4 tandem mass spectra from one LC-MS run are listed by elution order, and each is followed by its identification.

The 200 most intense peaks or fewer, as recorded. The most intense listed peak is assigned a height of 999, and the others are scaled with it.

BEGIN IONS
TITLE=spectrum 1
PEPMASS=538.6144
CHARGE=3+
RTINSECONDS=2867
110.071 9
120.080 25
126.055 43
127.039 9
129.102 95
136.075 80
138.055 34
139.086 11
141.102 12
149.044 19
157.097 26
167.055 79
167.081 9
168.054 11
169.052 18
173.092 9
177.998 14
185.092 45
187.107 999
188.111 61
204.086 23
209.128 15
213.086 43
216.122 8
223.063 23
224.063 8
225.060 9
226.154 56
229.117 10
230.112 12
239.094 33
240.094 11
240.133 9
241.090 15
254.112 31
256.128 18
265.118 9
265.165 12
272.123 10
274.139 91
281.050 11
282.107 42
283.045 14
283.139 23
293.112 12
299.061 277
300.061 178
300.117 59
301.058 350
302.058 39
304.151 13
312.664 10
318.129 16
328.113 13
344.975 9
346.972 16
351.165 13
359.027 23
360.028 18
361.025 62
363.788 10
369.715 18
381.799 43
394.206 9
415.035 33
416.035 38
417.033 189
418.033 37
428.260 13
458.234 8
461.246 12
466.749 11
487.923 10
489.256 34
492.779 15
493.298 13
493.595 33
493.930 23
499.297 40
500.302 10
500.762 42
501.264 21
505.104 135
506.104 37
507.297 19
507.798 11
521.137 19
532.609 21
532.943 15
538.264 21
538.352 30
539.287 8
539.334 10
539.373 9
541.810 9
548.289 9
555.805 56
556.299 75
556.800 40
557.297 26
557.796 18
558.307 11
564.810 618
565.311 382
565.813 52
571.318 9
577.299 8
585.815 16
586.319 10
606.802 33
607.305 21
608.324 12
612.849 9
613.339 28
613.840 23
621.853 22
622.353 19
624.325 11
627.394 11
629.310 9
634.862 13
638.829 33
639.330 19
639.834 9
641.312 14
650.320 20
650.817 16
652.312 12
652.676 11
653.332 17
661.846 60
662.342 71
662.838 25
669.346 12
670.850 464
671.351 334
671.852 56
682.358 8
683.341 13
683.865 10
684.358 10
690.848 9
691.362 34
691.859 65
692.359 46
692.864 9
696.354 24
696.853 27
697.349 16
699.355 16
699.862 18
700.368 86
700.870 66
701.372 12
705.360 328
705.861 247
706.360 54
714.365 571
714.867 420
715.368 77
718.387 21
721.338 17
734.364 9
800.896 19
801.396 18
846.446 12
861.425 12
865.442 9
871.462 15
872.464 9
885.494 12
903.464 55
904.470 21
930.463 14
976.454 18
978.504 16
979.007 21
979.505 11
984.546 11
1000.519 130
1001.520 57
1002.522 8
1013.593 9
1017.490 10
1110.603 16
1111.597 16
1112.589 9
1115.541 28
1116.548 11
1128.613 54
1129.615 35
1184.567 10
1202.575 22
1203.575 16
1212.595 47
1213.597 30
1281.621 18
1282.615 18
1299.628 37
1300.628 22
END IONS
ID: KPGQFIRSVDPDSPA (0.90)
Formula: C71H112N20O23
Calculated monoisotopic mass: 1612.8209 Da
Intensity explained: 58%
Backbone bonds with an ion: 7 of 14
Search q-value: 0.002
Species: Homo sapiens
Fragment assignments: y2 +PA at 187.107, y3 +S at 274.139, b2 +KP at 226.154, b5 +GQF at 558.307, b9 at 1013.593, b9++ at 507.297, b10 +D at 1128.613, b10++ at 564.810, b11++ +P at 613.339, b12++ +D at 670.850, b13++ +S at 714.365, y3-H2O at 256.128, y14-H2O++ at 734.364, b2-NH3 at 209.128, b3-H2O at 265.165, b4-NH3 at 394.206, b10-H2O at 1110.603, b10-H2O++ at 555.805, b10-NH3++ at 556.299, b12-H2O++ at 661.846, b12-NH3++ at 662.342, b13-H2O++ at 705.360, p-H2O+++ at 532.609, int(SP-CO) at 157.097, int(SP-H2O) at 167.081, int(SP) at 185.092, int(DP) at 213.086, int(PDS-H2O) at 282.107, int(PGQ) at 283.139, int(PDS) at 300.117, int(DPD) at 328.113, int(RSVD) at 458.234, imm. F at 120.080, y2 M+1 at 188.111, b9++ M+1 at 507.798, p-H2O+++ M+1 at 532.943, b10-NH3++ M+1 at 556.800, b10-NH3++ M+2 at 557.297, b10-NH3++ M+3 at 557.796, b10++ M+1 at 565.311, b10++ M+2 at 565.813, b11++ M+1 at 613.840, b12-NH3++ M+1 at 662.838, b12++ M+1 at 671.351, b12++ M+2 at 671.852, b13-H2O++ M+1 at 705.861, b13-H2O++ M+2 at 706.360, b13++ M+1 at 714.867, b13++ M+2 at 715.368, b10-H2O M+1 at 1111.597, b10 M+1 at 1129.615

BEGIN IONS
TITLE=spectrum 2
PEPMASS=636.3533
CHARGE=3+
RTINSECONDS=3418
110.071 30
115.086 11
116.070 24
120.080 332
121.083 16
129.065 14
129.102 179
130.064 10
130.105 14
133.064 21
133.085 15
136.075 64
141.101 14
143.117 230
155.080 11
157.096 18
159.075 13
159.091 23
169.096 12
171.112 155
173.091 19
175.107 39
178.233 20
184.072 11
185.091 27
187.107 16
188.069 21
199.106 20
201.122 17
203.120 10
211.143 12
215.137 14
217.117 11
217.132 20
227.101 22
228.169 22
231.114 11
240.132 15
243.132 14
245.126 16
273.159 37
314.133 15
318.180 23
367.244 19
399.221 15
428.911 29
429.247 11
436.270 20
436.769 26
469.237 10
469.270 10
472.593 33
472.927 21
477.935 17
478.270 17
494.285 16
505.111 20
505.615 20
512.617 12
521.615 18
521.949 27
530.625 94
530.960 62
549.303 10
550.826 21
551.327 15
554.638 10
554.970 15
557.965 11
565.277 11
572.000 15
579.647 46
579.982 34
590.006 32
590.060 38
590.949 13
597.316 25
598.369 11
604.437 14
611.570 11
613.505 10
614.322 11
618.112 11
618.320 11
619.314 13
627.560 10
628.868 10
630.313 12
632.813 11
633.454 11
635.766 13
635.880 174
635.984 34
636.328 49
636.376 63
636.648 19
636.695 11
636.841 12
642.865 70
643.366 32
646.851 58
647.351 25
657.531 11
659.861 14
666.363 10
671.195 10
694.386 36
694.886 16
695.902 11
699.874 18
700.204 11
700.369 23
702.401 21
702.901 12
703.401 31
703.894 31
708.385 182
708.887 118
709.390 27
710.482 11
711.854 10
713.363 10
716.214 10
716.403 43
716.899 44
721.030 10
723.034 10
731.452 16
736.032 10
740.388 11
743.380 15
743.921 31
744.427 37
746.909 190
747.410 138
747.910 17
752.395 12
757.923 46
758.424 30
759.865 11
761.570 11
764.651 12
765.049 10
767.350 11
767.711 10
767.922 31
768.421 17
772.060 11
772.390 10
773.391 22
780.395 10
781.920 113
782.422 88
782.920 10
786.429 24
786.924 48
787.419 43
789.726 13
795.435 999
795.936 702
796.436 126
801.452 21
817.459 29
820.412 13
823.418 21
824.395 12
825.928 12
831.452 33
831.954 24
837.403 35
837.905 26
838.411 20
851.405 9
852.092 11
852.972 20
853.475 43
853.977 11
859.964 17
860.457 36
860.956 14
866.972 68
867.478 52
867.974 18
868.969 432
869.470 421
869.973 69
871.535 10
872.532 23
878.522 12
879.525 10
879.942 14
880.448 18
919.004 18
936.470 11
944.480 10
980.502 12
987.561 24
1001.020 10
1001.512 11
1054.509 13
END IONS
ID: AVFPSIVGRPRHQGVMVG (0.90)
Formula: C85H139N27O21S
Calculated monoisotopic mass: 1906.0360 Da
Intensity explained: 56%
Backbone bonds with an ion: 8 of 17
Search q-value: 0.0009
Fragment assignments: y2 +VG at 175.107, y9 at 980.502, y11++ +GR at 597.316, y12++ +V at 646.851, y14++ +SI at 746.909, y15++ +P at 795.435, y15+++ at 530.625, y16++ +F at 868.969, y16+++ at 579.647, b2 +AV at 171.112, b3 +F at 318.180, b15++ at 801.452, b16++ +M at 866.972, y2-H2O at 157.096, y15-H2O++ at 786.429, y15-NH3++ at 786.924, y16-H2O++ at 859.964, y16-NH3++ at 860.457, a2 at 143.117, int(PS) at 185.091, int(SI) at 201.122, int(VM-CO) at 203.120, int(FP-CO) at 217.132, int(VM) at 231.114, int(FP) at 245.126, imm. H at 110.071, imm. F at 120.080, imm. F M+1 at 121.083, y15+++ M+1 at 530.960, y16+++ M+1 at 579.982, y12++ M+1 at 647.351, y14++ M+1 at 747.410, y14++ M+2 at 747.910, y15-NH3++ M+1 at 787.419, y15++ M+1 at 795.936, y15++ M+2 at 796.436, y16-NH3++ M+1 at 860.956, b16++ M+1 at 867.478, b16++ M+2 at 867.974, y16++ M+1 at 869.470, y16++ M+2 at 869.973

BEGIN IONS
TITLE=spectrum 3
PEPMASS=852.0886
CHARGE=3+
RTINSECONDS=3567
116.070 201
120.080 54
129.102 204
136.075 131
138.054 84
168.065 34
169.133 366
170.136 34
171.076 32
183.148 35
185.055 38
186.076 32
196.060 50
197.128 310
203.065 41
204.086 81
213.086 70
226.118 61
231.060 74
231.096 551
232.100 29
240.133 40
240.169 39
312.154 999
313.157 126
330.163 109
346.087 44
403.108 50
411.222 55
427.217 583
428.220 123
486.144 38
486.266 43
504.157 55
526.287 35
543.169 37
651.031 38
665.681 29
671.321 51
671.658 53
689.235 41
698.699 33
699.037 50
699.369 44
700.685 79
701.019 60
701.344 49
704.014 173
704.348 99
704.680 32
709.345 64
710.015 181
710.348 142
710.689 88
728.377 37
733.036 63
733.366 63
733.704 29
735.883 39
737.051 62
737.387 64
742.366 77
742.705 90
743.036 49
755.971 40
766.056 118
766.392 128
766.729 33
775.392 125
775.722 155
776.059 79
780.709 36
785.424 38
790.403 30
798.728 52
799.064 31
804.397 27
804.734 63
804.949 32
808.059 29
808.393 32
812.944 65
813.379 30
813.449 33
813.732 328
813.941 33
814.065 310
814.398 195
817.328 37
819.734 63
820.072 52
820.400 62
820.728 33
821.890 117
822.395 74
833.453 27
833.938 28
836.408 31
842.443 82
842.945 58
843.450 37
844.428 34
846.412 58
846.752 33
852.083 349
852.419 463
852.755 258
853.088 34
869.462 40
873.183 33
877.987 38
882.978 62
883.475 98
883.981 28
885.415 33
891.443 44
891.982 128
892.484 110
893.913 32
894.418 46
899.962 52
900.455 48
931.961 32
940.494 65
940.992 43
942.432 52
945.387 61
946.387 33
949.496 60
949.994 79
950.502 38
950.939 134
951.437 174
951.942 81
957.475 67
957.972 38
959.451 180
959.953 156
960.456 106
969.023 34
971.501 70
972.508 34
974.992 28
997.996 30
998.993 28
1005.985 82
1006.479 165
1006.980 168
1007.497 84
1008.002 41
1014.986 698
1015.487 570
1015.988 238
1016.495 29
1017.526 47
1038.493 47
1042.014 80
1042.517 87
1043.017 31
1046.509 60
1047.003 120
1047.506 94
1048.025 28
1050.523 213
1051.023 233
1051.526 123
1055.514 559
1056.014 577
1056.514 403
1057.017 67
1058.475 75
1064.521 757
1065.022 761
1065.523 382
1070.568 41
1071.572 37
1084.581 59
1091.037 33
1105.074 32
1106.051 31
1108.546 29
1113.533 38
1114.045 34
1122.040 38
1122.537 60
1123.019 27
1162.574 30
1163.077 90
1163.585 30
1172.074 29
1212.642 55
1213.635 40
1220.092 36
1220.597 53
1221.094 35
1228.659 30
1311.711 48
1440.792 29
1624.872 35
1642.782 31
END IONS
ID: DDDGTGQKQIWRIEGSNKVPVDP (0.99)
Formula: C109H172N32O39
Calculated monoisotopic mass: 2553.2459 Da
Intensity explained: 56%
Backbone bonds with an ion: 16 of 22
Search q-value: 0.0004
Species: Homo sapiens
Fragment assignments: y1 +P at 116.070, y2 +D at 231.096, y3 +V at 330.163, y4 +P at 427.217, y5 +V at 526.287, y15++ at 869.462, b2 +DD at 231.060, b3 +D at 346.087, b4 +G at 403.108, b5 +T at 504.157, b7 +GQ at 689.235, b8 +K at 817.328, b9 +Q at 945.387, b10 +I at 1058.475, b14 at 1642.782, b14++ at 821.890, b16++ +GS at 893.913, b17++ +N at 950.939, b18++ +K at 1014.986, b19++ +V at 1064.521, b21++ +PV at 1162.574, b22++ +D at 1220.092, y2-H2O at 213.086, y3-H2O at 312.154, b5-H2O at 486.144, b6-H2O at 543.169, b14-NH3++ at 813.379, b17-NH3++ at 942.432, b18-H2O++ at 1005.985, b18-NH3++ at 1006.479, b19-H2O++ at 1055.514, a2 at 203.065, p-NH3+++ at 846.412, p+++ at 852.083, int(VP-CO) at 169.133, int(VP) at 197.128, int(VPVD) at 411.222, int(VP-CO) M+1 at 170.136, y2 M+1 at 232.100, y3-H2O M+1 at 313.157, y4 M+1 at 428.220, b14++ M+1 at 822.395, p-NH3+++ M+1 at 846.752, p+++ M+1 at 852.419, p+++ M+2 at 852.755, p+++ M+3 at 853.088, b16++ M+1 at 894.418, b9 M+1 at 946.387, b17++ M+1 at 951.437, b17++ M+2 at 951.942, b18-NH3++ M+1 at 1006.980, b18++ M+1 at 1015.487, b18++ M+2 at 1015.988, b18++ M+3 at 1016.495, b19-H2O++ M+1 at 1056.014, b19-H2O++ M+2 at 1056.514, b19-H2O++ M+3 at 1057.017, b19++ M+1 at 1065.022, b19++ M+2 at 1065.523, b22++ M+1 at 1220.597, b22++ M+2 at 1221.094

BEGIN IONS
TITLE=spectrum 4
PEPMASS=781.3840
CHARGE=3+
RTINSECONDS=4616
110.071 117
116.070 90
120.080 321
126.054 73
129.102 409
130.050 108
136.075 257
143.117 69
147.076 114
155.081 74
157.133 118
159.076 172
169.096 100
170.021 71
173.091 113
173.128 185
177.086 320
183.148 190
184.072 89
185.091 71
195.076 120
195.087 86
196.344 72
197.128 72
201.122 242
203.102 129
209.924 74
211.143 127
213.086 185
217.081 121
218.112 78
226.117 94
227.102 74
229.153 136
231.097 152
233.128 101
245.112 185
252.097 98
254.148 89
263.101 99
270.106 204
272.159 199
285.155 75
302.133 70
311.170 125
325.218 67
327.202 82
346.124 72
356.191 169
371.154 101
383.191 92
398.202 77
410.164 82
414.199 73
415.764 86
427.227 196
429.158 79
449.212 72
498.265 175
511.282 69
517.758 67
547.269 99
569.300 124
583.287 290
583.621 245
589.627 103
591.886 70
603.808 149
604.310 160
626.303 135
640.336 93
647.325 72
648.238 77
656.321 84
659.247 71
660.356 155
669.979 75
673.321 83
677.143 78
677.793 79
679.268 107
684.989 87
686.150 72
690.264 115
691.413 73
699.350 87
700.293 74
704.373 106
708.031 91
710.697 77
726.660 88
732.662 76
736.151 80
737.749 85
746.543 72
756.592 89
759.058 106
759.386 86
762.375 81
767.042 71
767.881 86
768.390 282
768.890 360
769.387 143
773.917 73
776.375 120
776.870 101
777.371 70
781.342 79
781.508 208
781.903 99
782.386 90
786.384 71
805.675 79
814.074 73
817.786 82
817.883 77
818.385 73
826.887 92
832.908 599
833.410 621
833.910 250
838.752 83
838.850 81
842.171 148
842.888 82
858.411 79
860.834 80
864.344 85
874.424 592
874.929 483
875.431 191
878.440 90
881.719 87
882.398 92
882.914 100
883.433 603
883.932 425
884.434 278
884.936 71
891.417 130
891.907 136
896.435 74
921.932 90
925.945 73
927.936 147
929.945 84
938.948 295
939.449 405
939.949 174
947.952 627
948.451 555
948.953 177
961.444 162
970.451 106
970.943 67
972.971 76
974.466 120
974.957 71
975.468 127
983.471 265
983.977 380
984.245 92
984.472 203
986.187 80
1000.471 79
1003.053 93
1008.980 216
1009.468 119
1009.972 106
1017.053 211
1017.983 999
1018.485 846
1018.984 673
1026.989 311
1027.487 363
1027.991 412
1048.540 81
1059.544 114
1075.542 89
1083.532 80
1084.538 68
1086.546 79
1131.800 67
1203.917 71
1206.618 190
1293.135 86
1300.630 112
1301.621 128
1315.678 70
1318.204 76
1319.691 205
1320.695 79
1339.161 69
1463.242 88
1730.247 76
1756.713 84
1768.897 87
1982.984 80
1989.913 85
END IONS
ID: LPGDKSKAFDFLSEETEASLAS (0.99)
Formula: C103H160N24O38
Calculated monoisotopic mass: 2341.1325 Da
Intensity explained: 53%
Backbone bonds with an ion: 13 of 21
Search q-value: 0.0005
Species: Homo sapiens
Fragment assignments: y2 +AS at 177.086, b2 +LP at 211.143, b4 +GD at 383.191, b5 +K at 511.282, b10 at 1059.544, b11 +F at 1206.618, b11++ at 603.808, b12 +L at 1319.691, b12++ at 660.356, b14++ +SE at 768.390, b15++ +E at 832.908, b16++ +T at 883.433, b17++ +E at 947.952, b18++ +A at 983.471, b19++ +S at 1026.989, b20++ +L at 1083.532, y2-H2O at 159.076, y3-H2O at 272.159, b16-H2O++ at 874.424, b17-H2O++ at 938.948, b17-NH3++ at 939.449, b18-H2O++ at 974.466, b19-H2O++ at 1017.983, a2 at 183.148, int(PG) at 155.081, int(LS-CO) at 173.128, int(LS) at 201.122, int(ET-CO) at 203.102, int(ET-H2O) at 213.086, int(SE) at 217.081, int(ET) at 231.097, int(FD) at 263.101, int(PGD) at 270.106, int(TEA) at 302.133, int(SEE) at 346.124, int(PGDK) at 398.202, imm. F at 120.080, b11++ M+1 at 604.310, b14++ M+1 at 768.890, b14++ M+2 at 769.387, b15++ M+1 at 833.410, b15++ M+2 at 833.910, b16-H2O++ M+1 at 874.929, b16-H2O++ M+2 at 875.431, b16++ M+1 at 883.932, b16++ M+2 at 884.434, b16++ M+3 at 884.936, b17-NH3++ M+1 at 939.949, b17++ M+1 at 948.451, b17++ M+2 at 948.953, b18++ M+1 at 983.977, b18++ M+2 at 984.472, b19-H2O++ M+1 at 1018.485, b19-H2O++ M+2 at 1018.984, b19++ M+1 at 1027.487, b19++ M+2 at 1027.991, b12 M+1 at 1320.695

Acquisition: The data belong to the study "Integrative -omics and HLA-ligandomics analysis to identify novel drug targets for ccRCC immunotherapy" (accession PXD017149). The specimen is from Homo sapiens. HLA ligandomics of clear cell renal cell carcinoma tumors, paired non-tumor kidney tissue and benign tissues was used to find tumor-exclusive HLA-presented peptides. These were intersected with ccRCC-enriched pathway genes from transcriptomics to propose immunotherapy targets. Conditions of this sample: material: tumor tissue; clinical group: clear cell renal cell carcinoma; extract: HLA class II peptides (Tü39 and L243 immunoprecipitation). Digestion: none; peptides measured without protease treatment. MS/MS on LTQ Orbitrap, fragmentation by HCD.